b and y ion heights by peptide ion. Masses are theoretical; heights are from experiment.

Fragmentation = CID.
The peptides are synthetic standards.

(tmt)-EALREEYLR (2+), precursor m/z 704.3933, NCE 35
288.203, 6 (y2)
359.213, 22 (b1)
414.742, 3 (b5++)
430.250, 8 (b2)
433.230, 3 (y6++)
451.266, 72 (y3)
479.264, 11 (b6++)
489.772, 3 (y7++)
525.291, 100 (y8++)
543.334, 14 (b3)
560.795, 11 (b7++)
580.309, 50 (y4)
617.337, 44 (b8++)
699.435, 3 (b4)
709.352, 11 (y5)
828.478, 42 (b5)
865.453, 3 (y6)
957.520, 67 (b6)
978.537, 6 (y7)
1049.574, 22 (y8)
1120.584, 11 (b7)
1233.668, 69 (b8)

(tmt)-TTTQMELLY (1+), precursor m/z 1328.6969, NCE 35
533.313, 2 (b3)
661.372, 8 (b4)
792.412, 11 (b5)
921.455, 43 (b6)
1034.539, 71 (b7)
1147.623, 100 (b8)

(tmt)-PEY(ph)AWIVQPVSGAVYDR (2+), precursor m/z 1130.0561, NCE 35
433.722, 10 (y8++)
453.209, 7 (y3)
456.266, 14 (b2)
546.278, 6 (y10++)
552.278, 7 (y4)
623.315, 7 (y5)
652.354, 1 (y12++)
680.336, 10 (y6)
699.295, 16 (b3)
745.394, 6 (y13++)
767.368, 19 (y7)
770.332, 29 (b4)
780.912, 17 (y14++)
866.437, 17 (y8)
902.427, 10 (y15++)
956.412, 36 (b5)
963.489, 100 (y9)
966.948, 14 (y16++)
1069.496, 85 (b6)
1091.548, 81 (y10)
1168.564, 72 (b7)
1190.616, 52 (y11)
1296.623, 65 (b8)
1303.700, 30 (y12)
1393.675, 4 (b9)
1489.780, 15 (y13)
1492.744, 13 (b10)
1560.817, 8 (y14)
1579.776, 2 (b11)
1636.797, 3 (b12)
1707.834, 4 (b13)
1803.847, 10 (y15)
1806.903, 6 (b14)
1932.889, 6 (y16)
1969.966, 5 (b15)

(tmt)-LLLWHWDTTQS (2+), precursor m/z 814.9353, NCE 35
335.156, 2 (y3)
343.254, 8 (b1)
436.204, 2 (y4)
446.784, 19 (b5++)
456.338, 12 (b2)
539.824, 17 (b6++)
551.231, 1 (y5)
569.422, 24 (b3)
587.270, 1 (y9++)
597.337, 54 (b7++)
647.861, 25 (b8++)
698.385, 27 (b9++)
737.310, 12 (y6)
755.502, 35 (b4)
762.414, 100 (b10++)
874.369, 12 (y7)
892.561, 36 (b5)
1060.448, 9 (y8)
1078.640, 17 (b6)
1173.532, 3 (y9)
1193.667, 13 (b7)
1286.616, 4 (y10)
1294.715, 4 (b8)
1395.762, 2 (b9)

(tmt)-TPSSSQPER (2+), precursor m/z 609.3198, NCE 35
175.119, 5 (y1)
304.162, 2 (y2)
331.218, 30 (b1)
401.214, 5 (y3)
444.215, 1 (y8++)
515.303, 3 (b3)
529.273, 2 (y4)
602.335, 5 (b4)
616.305, 2 (y5)
689.367, 5 (b5)
703.337, 3 (y6)
790.369, 4 (y7)
817.425, 35 (b6)
887.422, 100 (y8)
1043.521, 24 (b8)

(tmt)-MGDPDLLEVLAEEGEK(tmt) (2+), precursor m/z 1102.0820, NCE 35
361.211, 4 (b1)
376.276, 26 (y1)
418.232, 6 (b2)
533.259, 100 (b3)
562.340, 17 (y3)
673.374, 4 (y10++)
691.382, 11 (y4)
745.339, 30 (b5)
820.425, 13 (y5)
858.423, 7 (b6)
891.462, 22 (y6)
971.507, 9 (b7)
1004.546, 19 (y7)
1103.615, 2 (y8)
1199.618, 11 (b9)
1232.657, 11 (y9)
1312.702, 9 (b10)
1345.741, 9 (y10)
1383.739, 6 (b11)
1458.825, 28 (y11)
1512.782, 7 (b12)
1573.852, 43 (y12)
1641.824, 6 (b13)
1670.905, 83 (y13)
1827.888, 6 (b15)
1842.953, 4 (y15)

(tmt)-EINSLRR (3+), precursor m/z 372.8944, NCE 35
166.114, 1 (y2++)
175.119, 67 (y1)
222.656, 14 (y3++)
266.172, 14 (y4++)
323.193, 11 (y5++)
331.220, 21 (y2)
359.213, 86 (b1)
379.735, 55 (y6++)
444.304, 28 (y3)
471.782, 80 (b6++)
472.297, 100 (b2)
531.336, 10 (y4)
586.340, 23 (b3)
645.379, 3 (y5)
673.372, 13 (b4)
758.463, 1 (y6)
786.456, 7 (b5)

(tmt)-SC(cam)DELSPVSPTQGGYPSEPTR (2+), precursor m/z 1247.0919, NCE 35
373.219, 3 (y3)
592.260, 53 (b3)
645.310, 3 (y12++)
686.347, 27 (y6)
721.302, 30 (b4)
786.886, 3 (y15++)
830.402, 17 (y16++)
834.386, 30 (b5)
849.410, 7 (y7)
906.432, 3 (y8)
921.419, 50 (b6)
963.453, 27 (y9)
1018.471, 10 (b7)
1091.512, 10 (y10)
1117.540, 40 (b8)
1192.559, 13 (y11)
1204.572, 27 (b9)
1289.612, 60 (y12)
1376.644, 57 (y13)
1475.713, 3 (y14)
1530.731, 7 (b12)
1572.765, 100 (y15)
1644.774, 7 (b14)
1659.797, 47 (y16)
1772.881, 10 (y17)
1807.837, 23 (b15)
1901.924, 33 (y18)
1904.890, 7 (b16)
1991.922, 3 (b17)

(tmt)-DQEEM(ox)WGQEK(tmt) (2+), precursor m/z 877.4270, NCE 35
345.197, 71 (b1)
376.276, 71 (y1)
473.256, 29 (b2)
505.318, 29 (y2)
602.298, 71 (b3)
633.377, 14 (y3)
690.398, 100 (y4)
731.341, 100 (b4)
1023.513, 29 (y6)
1064.456, 29 (b6)
1152.556, 29 (y7)
1249.536, 14 (b8)
1378.578, 29 (b9)
1409.657, 14 (y9)

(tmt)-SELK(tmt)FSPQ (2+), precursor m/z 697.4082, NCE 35
244.129, 21 (y2)
317.202, 6 (b1)
331.161, 6 (y3)
418.247, 6 (y5++)
446.245, 25 (b2)
458.797, 24 (b4++)
532.331, 64 (b5++)
559.329, 11 (b3)
575.847, 100 (b6++)
624.374, 20 (b7++)
835.488, 15 (y5)
916.587, 12 (b4)
948.572, 19 (y6)
1063.655, 14 (b5)
1077.614, 7 (y7)
1150.687, 30 (b6)

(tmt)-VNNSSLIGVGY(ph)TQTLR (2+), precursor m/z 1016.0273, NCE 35
288.203, 1 (y2)
329.239, 5 (b1)
389.251, 2 (y3)
443.282, 8 (b2)
517.309, 5 (y4)
537.753, 1 (y9++)
557.324, 7 (b3)
618.357, 8 (y5)
644.357, 10 (b4)
650.837, 8 (y11++)
694.353, 3 (y12++)
731.389, 17 (b5)
737.869, 3 (y13++)
794.890, 2 (y14++)
844.473, 40 (b6)
861.387, 9 (y6)
918.408, 46 (y7)
957.557, 100 (b7)
1074.498, 66 (y9)
1113.646, 36 (b9)
1170.668, 7 (b10)
1187.582, 28 (y10)
1300.666, 9 (y11)
1387.698, 8 (y12)
1413.698, 3 (b11)
1474.730, 8 (y13)
1514.745, 2 (b12)
1588.773, 3 (y14)
1642.804, 5 (b13)
1702.816, 9 (y15)
1743.852, 2 (b14)
1856.936, 10 (b15)